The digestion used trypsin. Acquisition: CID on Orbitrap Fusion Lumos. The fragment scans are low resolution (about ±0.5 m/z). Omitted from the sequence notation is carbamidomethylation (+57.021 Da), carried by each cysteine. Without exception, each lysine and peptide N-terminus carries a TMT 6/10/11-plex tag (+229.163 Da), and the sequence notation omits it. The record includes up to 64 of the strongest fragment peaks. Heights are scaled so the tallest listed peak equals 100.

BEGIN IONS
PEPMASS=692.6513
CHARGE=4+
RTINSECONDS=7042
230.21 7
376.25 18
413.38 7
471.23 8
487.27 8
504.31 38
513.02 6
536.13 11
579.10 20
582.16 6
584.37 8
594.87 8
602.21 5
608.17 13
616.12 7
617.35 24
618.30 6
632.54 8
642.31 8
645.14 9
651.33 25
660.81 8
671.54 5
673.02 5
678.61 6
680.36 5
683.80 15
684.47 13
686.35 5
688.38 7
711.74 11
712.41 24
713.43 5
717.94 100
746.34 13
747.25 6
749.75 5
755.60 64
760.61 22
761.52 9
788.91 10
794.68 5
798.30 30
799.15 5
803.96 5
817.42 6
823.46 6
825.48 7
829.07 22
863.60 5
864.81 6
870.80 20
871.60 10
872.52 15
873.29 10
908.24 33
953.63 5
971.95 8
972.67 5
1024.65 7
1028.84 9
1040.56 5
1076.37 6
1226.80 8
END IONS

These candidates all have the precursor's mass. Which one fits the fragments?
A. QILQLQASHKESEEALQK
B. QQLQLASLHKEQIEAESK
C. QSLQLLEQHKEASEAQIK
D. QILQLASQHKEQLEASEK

Selected: A, QILQLQASHKESEEALQK.

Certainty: confident
Peak annotations:
- b15+++, 717.94
- b16+++, 755.60
- y2+, 504.31
- y12++, 908.24
- b17+++, 798.30
- b13+++, 651.33
- b4+, 712.41
- y3+, 617.35
- y10++, 829.07
- y9++, 760.61
- b11+++, 579.10
- y1+, 376.25
- y11++, 872.52
- a4+, 684.47
- b12+++, 608.17
- b10+++, 536.13
- y14++, 1028.84
- b2+, 471.23
- y2-NH3+, 487.27
- b3+, 584.37
- y13++, 971.95
- b7+, 1024.65
- b5+, 825.48
- y5+, 817.42
- y3+ iso1, 618.30
- b6+, 953.63
- b14++, 1040.56
- b4+ iso1, 713.43